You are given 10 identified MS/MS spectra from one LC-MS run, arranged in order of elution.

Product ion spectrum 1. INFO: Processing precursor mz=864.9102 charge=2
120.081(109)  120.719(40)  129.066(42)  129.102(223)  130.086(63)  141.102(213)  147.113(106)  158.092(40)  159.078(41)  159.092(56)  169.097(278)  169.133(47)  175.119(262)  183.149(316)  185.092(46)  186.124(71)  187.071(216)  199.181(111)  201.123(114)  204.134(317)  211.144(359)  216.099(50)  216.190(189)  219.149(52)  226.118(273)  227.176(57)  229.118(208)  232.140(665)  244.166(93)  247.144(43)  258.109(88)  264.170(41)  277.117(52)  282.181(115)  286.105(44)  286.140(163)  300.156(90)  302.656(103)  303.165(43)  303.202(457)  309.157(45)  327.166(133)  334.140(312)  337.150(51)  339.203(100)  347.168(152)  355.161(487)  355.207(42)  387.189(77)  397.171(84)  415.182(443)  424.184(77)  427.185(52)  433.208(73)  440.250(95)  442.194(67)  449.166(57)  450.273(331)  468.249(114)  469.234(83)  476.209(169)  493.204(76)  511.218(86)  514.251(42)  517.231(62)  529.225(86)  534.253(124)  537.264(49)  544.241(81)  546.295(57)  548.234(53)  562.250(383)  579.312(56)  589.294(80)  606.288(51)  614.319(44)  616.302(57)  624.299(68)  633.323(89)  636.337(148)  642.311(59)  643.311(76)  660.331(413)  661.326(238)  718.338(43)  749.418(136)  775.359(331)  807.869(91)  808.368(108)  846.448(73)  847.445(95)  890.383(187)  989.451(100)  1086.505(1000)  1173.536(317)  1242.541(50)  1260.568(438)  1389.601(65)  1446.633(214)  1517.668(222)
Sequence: LPAGESSPVDDAIEDGR isolated at M+1
Conf.: 0.99
Modifications: none | Bonds covered: 16 of 16 | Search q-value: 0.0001 | From protein: LMBR1 domain containing protein 2 (EmuJ_000482300, A0A068Y377) | Species: Echinococcus multilocularis
Peaks accounted for:
- 129.066: int. AG
- 141.102: int. PA-CO
- 158.092: y1-NH3
- 159.078: int. GE-CO
- 169.097: int. PA
- 175.119: y1
- 183.149: a2
- 185.092: int. SP
- 187.071: int. GE
- 211.144: b2
- 226.118: int. PAG
- 232.140: y2
- 258.109: int. AGE
- 264.170: b3-H2O
- 282.181: b3
- 300.156: int. DAI
- 339.203: b4
- 347.168: y3
- 355.161: int. PAGE
- 415.182: int. DDAI
- 427.185: int. PVDD
- 440.250: a5
- 442.194: int. PAGES
- 468.249: b5
- 476.209: y4
- 529.225: int. PAGESS
- 537.264: b6-H2O
- 589.294: y5
- 624.299: b7-H2O
- 642.311: b7
- 643.311: b7 M+1
- 660.331: y6
- 775.359: y7
- 807.869: y16++
- 808.368: y16++ M+1
- 890.383: y8
- 989.451: y9
- 1086.505: y10
- 1173.536: y11
- 1260.568: y12
- 1389.601: y13
- 1446.633: y14
- 1517.668: y15

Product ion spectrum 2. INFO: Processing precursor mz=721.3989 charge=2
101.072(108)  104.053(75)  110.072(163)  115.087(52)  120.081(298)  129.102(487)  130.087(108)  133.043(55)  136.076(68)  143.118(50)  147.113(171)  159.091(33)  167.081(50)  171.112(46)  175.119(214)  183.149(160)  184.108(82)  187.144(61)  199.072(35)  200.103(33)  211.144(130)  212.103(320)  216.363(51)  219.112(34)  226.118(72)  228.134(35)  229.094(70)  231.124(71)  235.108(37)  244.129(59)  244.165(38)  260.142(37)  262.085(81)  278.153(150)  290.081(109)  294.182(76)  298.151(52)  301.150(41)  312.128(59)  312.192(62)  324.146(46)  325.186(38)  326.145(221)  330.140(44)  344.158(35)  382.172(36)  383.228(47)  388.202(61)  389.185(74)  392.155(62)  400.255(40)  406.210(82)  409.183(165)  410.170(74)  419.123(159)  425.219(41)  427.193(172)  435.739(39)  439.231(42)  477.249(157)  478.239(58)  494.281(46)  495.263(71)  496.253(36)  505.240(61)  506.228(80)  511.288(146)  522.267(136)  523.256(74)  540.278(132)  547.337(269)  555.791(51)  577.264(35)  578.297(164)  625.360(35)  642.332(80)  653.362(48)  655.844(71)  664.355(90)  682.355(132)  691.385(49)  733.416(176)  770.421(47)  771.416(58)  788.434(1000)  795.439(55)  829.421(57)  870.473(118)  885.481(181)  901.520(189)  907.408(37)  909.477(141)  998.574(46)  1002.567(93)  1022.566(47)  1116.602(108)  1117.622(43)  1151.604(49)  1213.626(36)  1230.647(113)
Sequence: IPNNTLPLTAQMK isolated at M+1
Conf.: 0.99
Modifications: none | Bonds covered: 12 of 12 | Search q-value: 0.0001 | From protein: Calcium-transporting ATPase (EmuJ_000244800, A0A087W259) | Species: Echinococcus multilocularis
Peaks accounted for:
- 101.072: imm. Q
- 104.053: imm. M
- 129.102: y1-H2O
- 130.087: y1-NH3
- 147.113: y1
- 183.149: a2
- 211.144: b2
- 260.142: y2-H2O
- 278.153: y2
- 294.182: int. TLP-H2O
- 301.150: int. TAQ
- 312.128: int. NNT-H2O
- 312.192: int. TLP
- 325.186: b3
- 326.145: int. PNN
- 330.140: int. NNT
- 383.228: int. PLTA
- 388.202: y3-H2O
- 389.185: y3-NH3
- 406.210: y3
- 427.193: int. PNNT
- 439.231: b4
- 477.249: y4
- 511.288: int. PLTAQ
- 522.267: b5-H2O
- 523.256: b5-NH3
- 540.278: b5
- 578.297: y5
- 642.332: int. PLTAQM
- 653.362: b6
- 655.844: y12-NH3++
- 664.355: y12++
- 691.385: y6
- 770.421: y7-H2O
- 788.434: y7
- 901.520: y8
- 1002.567: y9
- 1116.602: y10
- 1213.626: y11-NH3
- 1230.647: y11

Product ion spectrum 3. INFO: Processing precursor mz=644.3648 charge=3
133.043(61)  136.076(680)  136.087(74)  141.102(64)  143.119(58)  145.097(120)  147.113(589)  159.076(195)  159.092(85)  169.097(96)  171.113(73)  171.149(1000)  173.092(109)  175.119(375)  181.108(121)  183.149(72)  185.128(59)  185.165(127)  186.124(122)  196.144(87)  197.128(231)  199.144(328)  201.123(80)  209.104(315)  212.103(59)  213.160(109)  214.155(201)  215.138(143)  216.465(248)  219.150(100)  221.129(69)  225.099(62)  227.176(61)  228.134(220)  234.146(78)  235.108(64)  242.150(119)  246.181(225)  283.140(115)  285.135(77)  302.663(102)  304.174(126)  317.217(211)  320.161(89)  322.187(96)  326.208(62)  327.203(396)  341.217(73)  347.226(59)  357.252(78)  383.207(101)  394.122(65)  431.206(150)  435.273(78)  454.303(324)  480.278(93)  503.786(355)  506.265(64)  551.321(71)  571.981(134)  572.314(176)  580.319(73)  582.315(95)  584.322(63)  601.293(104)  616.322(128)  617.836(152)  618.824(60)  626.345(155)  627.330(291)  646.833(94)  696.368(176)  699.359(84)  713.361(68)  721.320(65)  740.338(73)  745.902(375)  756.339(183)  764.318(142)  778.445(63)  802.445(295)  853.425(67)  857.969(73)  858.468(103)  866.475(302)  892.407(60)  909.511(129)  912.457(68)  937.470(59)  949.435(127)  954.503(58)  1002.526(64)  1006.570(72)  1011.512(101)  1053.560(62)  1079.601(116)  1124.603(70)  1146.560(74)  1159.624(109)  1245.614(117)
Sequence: VVQIVVNREDVQAYAVK isolated at M+1
Conf.: 0.99
Modifications: none | Bonds covered: 11 of 16 | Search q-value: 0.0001 | From protein: AP-2 complex subunit alpha (EmuJ_001050200, A0A068YKU8) | Species: Echinococcus multilocularis
Peaks accounted for:
- 136.076: imm. Y
- 147.113: y1
- 171.149: a2
- 199.144: b2
- 246.181: y2
- 317.217: y3
- 327.203: b3
- 341.217: int. VQI
- 480.278: y4
- 551.321: y5
- 646.833: y11++
- 696.368: y12++
- 745.902: y13++
- 778.445: y7
- 802.445: y14++
- 866.475: y15++

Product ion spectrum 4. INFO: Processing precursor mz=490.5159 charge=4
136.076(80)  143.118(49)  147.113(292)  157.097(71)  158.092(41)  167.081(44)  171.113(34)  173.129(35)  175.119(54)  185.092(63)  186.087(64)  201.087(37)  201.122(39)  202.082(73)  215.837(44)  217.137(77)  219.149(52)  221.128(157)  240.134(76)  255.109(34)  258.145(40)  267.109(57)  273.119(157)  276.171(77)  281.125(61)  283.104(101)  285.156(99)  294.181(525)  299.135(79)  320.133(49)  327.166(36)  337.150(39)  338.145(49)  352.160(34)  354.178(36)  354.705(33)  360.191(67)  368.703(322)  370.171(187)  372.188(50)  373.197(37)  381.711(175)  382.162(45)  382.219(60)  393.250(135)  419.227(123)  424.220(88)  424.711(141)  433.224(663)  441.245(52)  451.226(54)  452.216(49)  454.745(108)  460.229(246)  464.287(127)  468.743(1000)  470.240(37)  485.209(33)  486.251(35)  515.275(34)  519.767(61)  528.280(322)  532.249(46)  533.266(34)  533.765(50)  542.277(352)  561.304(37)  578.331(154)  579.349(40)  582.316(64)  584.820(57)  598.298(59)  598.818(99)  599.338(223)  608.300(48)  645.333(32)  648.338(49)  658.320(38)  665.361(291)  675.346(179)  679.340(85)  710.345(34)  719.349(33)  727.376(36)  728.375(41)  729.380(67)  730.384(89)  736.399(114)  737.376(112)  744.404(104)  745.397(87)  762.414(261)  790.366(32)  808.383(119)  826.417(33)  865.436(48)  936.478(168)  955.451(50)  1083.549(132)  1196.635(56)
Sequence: KEEVIHEAFLPSNAVFK isolated at M+1
Conf.: 0.99
Modifications: none | Bonds covered: 14 of 16 | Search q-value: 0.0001 | From protein: Dipeptidyl peptidase 3 (EmuJ_001028100, A0A068YK72) | Species: Echinococcus multilocularis
Peaks accounted for:
- 143.118: int. AV-CO
- 147.113: y1
- 158.092: int. NA-CO
- 171.113: int. AV
- 185.092: b3-H2O++
- 186.087: int. NA
- 201.087: int. EA
- 202.082: int. SN
- 240.134: b2-H2O
- 255.109: int. SNA-H2O
- 258.145: b2
- 267.109: int. HE
- 273.119: int. SNA
- 276.171: y2-H2O
- 281.125: int. PSN-H2O
- 285.156: int. NAV
- 294.181: y2
- 299.135: int. PSN
- 320.133: int. HEA-H2O
- 338.145: int. HEA
- 360.191: b6-NH3++
- 368.703: b6++
- 370.171: int. PSNA
- 372.188: int. SNAV
- 373.197: y7-NH3++
- 381.711: y7++
- 393.250: y3
- 424.220: b7-H2O++
- 424.711: b7-NH3++
- 433.224: b7++
- 460.229: b8-NH3++
- 464.287: y4
- 468.743: b8++
- 486.251: b4
- 533.765: b9-NH3++
- 542.277: b9++
- 561.304: y5-NH3
- 578.331: y5
- 582.316: b5-NH3
- 598.818: b10++
- 599.338: b5
- 648.338: y6-NH3
- 665.361: y6
- 736.399: b6
- 744.404: y7-H2O
- 762.414: y7
- 865.436: b7
- 936.478: b8
- 1083.549: b9
- 1196.635: b10

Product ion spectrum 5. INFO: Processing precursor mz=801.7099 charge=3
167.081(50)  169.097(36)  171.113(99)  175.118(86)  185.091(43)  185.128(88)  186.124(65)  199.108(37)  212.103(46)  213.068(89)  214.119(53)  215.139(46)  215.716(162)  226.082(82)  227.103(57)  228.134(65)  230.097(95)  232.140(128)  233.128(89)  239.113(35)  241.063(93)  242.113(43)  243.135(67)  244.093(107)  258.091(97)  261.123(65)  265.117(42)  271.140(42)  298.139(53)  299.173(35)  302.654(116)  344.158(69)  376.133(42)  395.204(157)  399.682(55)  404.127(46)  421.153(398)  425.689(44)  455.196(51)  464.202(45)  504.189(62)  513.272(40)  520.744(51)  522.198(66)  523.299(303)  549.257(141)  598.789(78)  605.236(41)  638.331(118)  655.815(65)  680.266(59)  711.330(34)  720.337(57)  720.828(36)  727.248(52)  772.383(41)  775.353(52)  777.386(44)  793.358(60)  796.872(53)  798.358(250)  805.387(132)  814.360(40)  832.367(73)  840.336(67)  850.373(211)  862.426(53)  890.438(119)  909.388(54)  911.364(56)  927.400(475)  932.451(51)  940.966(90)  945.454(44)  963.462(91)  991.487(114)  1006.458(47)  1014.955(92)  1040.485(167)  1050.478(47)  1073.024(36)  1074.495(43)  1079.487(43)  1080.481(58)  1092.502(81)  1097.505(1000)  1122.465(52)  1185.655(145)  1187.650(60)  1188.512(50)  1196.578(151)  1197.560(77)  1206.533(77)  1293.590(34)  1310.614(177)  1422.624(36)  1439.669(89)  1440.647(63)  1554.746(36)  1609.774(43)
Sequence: C(+57.02)PYTTGLGLENVGIEC(+57.02)DKYGR isolated at M+1
Conf.: 0.95
Modifications: carbamidomethylation on C1 and carbamidomethylation on C16 | Bonds covered: 19 of 20 | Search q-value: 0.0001 | From protein: Dihydrolipoyl dehydrogenase (EmuJ_000870200, A0A068Y997) | Species: Echinococcus multilocularis
Peaks accounted for:
- 171.113: int. GL
- 175.118: y1
- 186.124: int. NV-CO
- 214.119: int. NV
- 215.139: int. LE-CO
- 226.082: int. EN-H2O
- 228.134: int. GLG
- 230.097: a2
- 232.140: y2
- 233.128: int. PY-CO
- 243.135: int. LE
- 244.093: int. EN
- 258.091: b2
- 261.123: int. PY
- 265.117: int. YT
- 271.140: int. NVG
- 395.204: y3
- 399.682: y6++
- 421.153: b3
- 455.196: y7-H2O++
- 464.202: y7++
- 504.189: b4-H2O
- 520.744: y8++
- 522.198: b4
- 523.299: y4
- 549.257: y9++
- 598.789: y10++
- 605.236: b5-H2O
- 638.331: y5
- 655.815: y11++
- 680.266: b6
- 711.330: y12-H2O++
- 720.337: y12++
- 775.353: b7-H2O
- 793.358: b7
- 796.872: y14-NH3++
- 798.358: y6
- 805.387: y14++
- 832.367: b8-H2O
- 850.373: b8
- 890.438: y16++
- 909.388: y7-H2O
- 927.400: y7
- 932.451: y17-NH3++
- 940.966: y17++
- 945.454: b9-H2O
- 963.462: b9
- 991.487: y18++
- 1040.485: y8
- 1073.024: y19++
- 1074.495: b10-H2O
- 1079.487: y9-H2O
- 1080.481: y9-NH3
- 1092.502: b10
- 1097.505: y9
- 1196.578: y10
- 1206.533: b11
- 1293.590: y11-NH3
- 1310.614: y11
- 1422.624: y12-NH3
- 1439.669: y12
- 1609.774: y14

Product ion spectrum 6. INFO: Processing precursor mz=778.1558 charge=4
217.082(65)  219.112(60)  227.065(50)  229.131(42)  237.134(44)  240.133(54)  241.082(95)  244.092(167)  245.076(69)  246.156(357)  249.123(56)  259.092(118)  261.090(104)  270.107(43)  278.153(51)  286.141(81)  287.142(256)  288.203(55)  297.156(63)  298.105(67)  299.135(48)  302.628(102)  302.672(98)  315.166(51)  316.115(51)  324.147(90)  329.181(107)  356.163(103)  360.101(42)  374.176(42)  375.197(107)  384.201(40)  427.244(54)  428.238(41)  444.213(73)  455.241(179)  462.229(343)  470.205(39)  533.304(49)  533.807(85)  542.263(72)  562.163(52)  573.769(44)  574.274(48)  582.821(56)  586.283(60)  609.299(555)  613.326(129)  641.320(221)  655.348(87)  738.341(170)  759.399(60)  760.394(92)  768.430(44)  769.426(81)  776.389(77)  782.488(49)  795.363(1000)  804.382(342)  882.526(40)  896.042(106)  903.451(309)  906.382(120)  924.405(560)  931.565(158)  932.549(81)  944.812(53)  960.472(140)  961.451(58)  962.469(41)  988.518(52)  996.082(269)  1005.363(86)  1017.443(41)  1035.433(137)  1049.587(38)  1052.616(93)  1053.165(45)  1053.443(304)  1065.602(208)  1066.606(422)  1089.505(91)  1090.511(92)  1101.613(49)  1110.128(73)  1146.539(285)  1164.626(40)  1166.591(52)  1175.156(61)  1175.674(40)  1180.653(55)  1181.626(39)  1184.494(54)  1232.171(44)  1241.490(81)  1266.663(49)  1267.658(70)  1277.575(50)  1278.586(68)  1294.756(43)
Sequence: AKEDSDDEDIEANILRPAGLQLRPALMK isolated at M+1
Conf.: 0.90
Modifications: none | Bonds covered: 11 of 27 | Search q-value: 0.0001 | From protein: Myoferlin (EmuJ_000825200, A0A068YBK7) | Species: Echinococcus multilocularis
Peaks accounted for:
- 278.153: y2
- 329.181: b3
- 444.213: b4
- 782.488: y14++
- 896.042: y16++
- 931.565: y17++
- 996.082: y18++
- 1005.363: b9
- 1052.616: y19++
- 1101.613: y20-NH3++
- 1110.128: y20++
- 1232.171: y22++
- 1294.756: y12

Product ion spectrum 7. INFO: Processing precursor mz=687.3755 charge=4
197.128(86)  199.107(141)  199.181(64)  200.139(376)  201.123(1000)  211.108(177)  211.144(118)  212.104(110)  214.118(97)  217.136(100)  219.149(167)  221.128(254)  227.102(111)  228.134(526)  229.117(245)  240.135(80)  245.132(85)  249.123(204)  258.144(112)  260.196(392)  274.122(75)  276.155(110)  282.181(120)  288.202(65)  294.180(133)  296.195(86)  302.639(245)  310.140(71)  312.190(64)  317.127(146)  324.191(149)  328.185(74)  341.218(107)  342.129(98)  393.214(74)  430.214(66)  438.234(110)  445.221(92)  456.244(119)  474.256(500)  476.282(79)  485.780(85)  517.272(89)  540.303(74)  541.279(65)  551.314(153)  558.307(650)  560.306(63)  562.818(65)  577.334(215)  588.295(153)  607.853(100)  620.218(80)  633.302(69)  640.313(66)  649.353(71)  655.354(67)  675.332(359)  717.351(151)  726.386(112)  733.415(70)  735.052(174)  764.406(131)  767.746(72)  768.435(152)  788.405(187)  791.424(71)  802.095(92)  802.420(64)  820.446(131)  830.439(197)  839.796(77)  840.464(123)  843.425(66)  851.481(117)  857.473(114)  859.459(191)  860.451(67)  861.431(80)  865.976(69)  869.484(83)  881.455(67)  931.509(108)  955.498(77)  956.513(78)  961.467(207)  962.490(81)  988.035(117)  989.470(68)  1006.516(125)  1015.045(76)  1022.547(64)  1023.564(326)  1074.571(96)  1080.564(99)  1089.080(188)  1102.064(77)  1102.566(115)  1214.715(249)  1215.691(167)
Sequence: EVLNLMANFNKRPVIFALSNPTEK isolated at M+1
Conf.: 0.99
Modifications: none | Bonds covered: 16 of 23 | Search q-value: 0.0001 | From protein: NADP dependent malic enzyme (EmuJ_000695200, A0A068Y3R1) | Species: Echinococcus multilocularis
Peaks accounted for:
- 201.123: a2
- 211.108: b2-H2O
- 229.117: b2
- 258.144: y2-H2O
- 276.155: y2
- 317.127: int. MAN
- 324.191: b3-H2O
- 341.218: int. LNL
- 438.234: b4-H2O
- 456.244: b4
- 474.256: y4
- 551.314: b5-H2O
- 560.306: y10++
- 588.295: y5
- 649.353: y12-H2O++
- 675.332: y6
- 726.386: y19+++
- 764.406: b13++
- 788.405: y7
- 802.095: y21+++
- 839.796: y22+++
- 857.473: y15++
- 859.459: y8
- 988.035: y17++
- 1006.516: y9
- 1015.045: y18-NH3++
- 1023.564: y18++
- 1080.564: y19-NH3++
- 1089.080: y19++
- 1102.566: y10-NH3

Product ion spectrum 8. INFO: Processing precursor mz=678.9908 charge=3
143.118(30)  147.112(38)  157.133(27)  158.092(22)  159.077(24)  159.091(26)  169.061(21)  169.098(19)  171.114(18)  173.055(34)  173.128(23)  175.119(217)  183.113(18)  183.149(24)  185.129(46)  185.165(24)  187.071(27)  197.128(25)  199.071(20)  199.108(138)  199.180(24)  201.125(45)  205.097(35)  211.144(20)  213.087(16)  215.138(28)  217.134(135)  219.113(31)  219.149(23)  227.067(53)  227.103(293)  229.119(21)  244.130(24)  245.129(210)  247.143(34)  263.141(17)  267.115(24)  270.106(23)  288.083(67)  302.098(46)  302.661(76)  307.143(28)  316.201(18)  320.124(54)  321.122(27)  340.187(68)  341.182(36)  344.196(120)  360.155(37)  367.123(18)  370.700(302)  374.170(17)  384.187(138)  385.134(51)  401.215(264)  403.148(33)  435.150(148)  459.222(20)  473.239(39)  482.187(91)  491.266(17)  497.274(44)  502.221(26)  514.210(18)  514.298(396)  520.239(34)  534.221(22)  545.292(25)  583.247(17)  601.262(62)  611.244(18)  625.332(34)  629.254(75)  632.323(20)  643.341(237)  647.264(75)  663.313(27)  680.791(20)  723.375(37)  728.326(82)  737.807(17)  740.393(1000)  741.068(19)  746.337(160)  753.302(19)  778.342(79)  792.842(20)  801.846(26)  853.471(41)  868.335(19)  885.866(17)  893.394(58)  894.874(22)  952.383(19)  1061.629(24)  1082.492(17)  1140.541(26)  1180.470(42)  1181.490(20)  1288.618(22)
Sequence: EGTDPFVFGDDIPELPER isolated at M+2
Conf.: 0.99
Modifications: none | Bonds covered: 11 of 17 | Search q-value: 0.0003
Peaks accounted for:
- 158.092: y1-NH3
- 159.077: a2
- 169.061: b2-H2O
- 173.055: int. GD
- 175.119: y1
- 183.149: int. IP-CO
- 187.071: b2
- 199.108: int. PE-CO
- 201.125: int. DI-CO
- 205.097: int. FG
- 211.144: int. IP
- 213.087: int. DP
- 217.134: int. PF-CO
- 219.149: int. FV-CO
- 227.103: int. PE
- 229.119: int. DI
- 245.129: int. PF
- 247.143: int. FV
- 270.106: b3-H2O
- 288.083: int. GDD
- 320.124: int. FGD
- 340.187: int. IPE
- 344.196: int. PFV
- 360.155: int. DPF
- 370.700: y6++
- 384.187: y3-NH3
- 385.134: b4-H2O
- 401.215: y3
- 403.148: b4
- 435.150: int. FGDD
- 459.222: int. DPFV
- 482.187: b5-H2O
- 491.266: int. PFVF
- 497.274: y4-NH3
- 514.298: y4
- 625.332: y5-H2O
- 629.254: b6-H2O
- 643.341: y5
- 647.264: b6
- 663.313: int. PFVFGD
- 723.375: y6-NH3
- 728.326: b7-H2O
- 740.393: y6
- 746.337: b7
- 853.471: y7
- 893.394: b8
- 1140.541: y10
- 1180.470: b11

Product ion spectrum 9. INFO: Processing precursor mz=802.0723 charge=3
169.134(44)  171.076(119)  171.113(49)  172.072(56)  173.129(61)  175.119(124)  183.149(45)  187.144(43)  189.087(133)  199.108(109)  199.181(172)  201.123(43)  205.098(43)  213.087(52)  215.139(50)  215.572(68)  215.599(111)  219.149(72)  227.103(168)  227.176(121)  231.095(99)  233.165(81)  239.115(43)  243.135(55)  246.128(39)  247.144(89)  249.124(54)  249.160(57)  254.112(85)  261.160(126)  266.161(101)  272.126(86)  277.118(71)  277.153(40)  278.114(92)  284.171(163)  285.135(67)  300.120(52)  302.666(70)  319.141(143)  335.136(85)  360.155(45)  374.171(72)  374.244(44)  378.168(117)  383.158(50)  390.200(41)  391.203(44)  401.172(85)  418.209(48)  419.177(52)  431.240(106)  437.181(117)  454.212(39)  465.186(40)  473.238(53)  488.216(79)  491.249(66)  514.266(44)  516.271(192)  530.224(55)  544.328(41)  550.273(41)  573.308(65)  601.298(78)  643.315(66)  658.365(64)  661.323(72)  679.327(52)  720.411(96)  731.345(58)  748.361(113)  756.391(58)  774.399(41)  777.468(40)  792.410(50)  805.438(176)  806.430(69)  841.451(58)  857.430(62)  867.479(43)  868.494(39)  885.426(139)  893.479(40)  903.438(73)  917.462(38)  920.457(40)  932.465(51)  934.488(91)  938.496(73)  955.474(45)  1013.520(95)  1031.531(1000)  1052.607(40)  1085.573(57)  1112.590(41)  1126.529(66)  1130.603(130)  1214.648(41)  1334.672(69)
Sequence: TSTEFLLYNGFVPEFNLFHK isolated at M+1
Conf.: 0.95
Modifications: none | Bonds covered: 15 of 19 | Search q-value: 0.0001 | From protein: protein-histidine N-methyltransferase (EmuJ_000849700, A0A068YCA2) | Species: Echinococcus multilocularis
Peaks accounted for:
- 171.076: b2-H2O
- 189.087: b2
- 266.161: y2-H2O
- 272.126: b3-H2O
- 284.171: y2
- 319.141: int. NGF
- 335.136: int. YNG
- 360.155: int. TEF-H2O
- 374.171: int. PEF
- 374.244: int. FLL
- 378.168: int. TEF
- 390.200: int. EFL
- 401.172: b4-H2O
- 418.209: int. NGFV
- 419.177: b4
- 431.240: y3
- 473.238: int. FVPE
- 488.216: int. PEFN
- 491.249: int. TEFL
- 516.271: y8++
- 544.328: y4
- 601.298: int. PEFNL
- 658.365: y5
- 661.323: b6-H2O
- 679.327: b6
- 774.399: b7-H2O
- 792.410: b7
- 805.438: y6
- 917.462: y7-NH3
- 934.488: y7
- 955.474: b8
- 1013.520: y8-H2O
- 1031.531: y8
- 1112.590: y9-H2O
- 1126.529: b10
- 1130.603: y9
- 1334.672: y11

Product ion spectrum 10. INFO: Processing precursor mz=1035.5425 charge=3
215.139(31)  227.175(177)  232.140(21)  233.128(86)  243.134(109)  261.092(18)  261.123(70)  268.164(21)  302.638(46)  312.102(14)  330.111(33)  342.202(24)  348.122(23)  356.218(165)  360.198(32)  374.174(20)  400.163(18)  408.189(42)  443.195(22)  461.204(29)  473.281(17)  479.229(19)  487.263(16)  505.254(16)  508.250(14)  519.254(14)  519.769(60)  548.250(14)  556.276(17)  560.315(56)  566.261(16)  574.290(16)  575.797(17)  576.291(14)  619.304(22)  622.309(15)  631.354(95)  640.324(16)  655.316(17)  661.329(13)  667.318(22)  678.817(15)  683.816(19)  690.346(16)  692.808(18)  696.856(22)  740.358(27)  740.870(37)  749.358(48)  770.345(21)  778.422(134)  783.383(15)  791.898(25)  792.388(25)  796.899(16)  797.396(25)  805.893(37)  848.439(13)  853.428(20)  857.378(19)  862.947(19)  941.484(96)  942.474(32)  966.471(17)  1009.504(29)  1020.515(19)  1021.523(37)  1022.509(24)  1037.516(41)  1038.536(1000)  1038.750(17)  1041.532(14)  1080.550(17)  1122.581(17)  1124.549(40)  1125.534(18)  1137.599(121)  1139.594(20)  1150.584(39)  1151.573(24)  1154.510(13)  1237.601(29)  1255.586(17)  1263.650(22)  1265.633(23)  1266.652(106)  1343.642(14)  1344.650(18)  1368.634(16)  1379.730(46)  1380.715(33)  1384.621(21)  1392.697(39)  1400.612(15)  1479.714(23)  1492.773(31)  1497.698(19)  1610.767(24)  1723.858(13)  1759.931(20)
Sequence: IIEMSPSSVHFDGPILLEVPYFASIQGR isolated at M+2
Conf.: 0.99
Modifications: none | Bonds covered: 18 of 27 | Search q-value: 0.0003 | From protein: Ankyrin 23:unc44 (EmuJ_000467200, A0A068XYE0) | Species: Echinococcus multilocularis
Peaks accounted for:
- 215.139: int. IE-CO
- 227.175: b2
- 232.140: y2
- 233.128: int. PY-CO
- 243.134: int. IE
- 261.092: int. EM
- 261.123: int. PY
- 268.164: int. GPI
- 330.111: int. EMS-H2O
- 342.202: int. LEV
- 348.122: int. EMS
- 356.218: b3
- 360.198: y3
- 374.174: int. IEM
- 400.163: int. HFD
- 408.189: int. PYF
- 461.204: int. IEMS
- 473.281: y4
- 479.229: int. PYFA
- 487.263: b4
- 508.250: int. PSSVH
- 519.769: y9++
- 556.276: b5-H2O
- 560.315: y5
- 566.261: int. PYFAS
- 574.290: b5
- 631.354: y6
- 655.316: int. PSSVHF
- 740.358: b7-H2O
- 749.358: b14++
- 778.422: y7
- 796.899: b15-H2O++
- 797.396: b15-H2O++ M+1
- 805.893: b15++
- 853.428: b16-H2O++
- 941.484: y8
- 1020.515: y9-H2O
- 1021.523: y9-NH3
- 1038.536: y9
- 1137.599: y10
- 1266.652: y11
- 1343.642: b12
- 1344.650: b12 M+1
- 1379.730: y12
- 1479.714: b14-H2O
- 1497.698: b14
- 1610.767: b15
- 1723.858: b16

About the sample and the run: Source organism: Echinococcus multilocularis. Sample details: material: metacestode vesicle tissue; method: nanoLC C18, Q Exactive, data-dependent label-free. Digestion: trypsin. How were the ions fragmented? By HCD.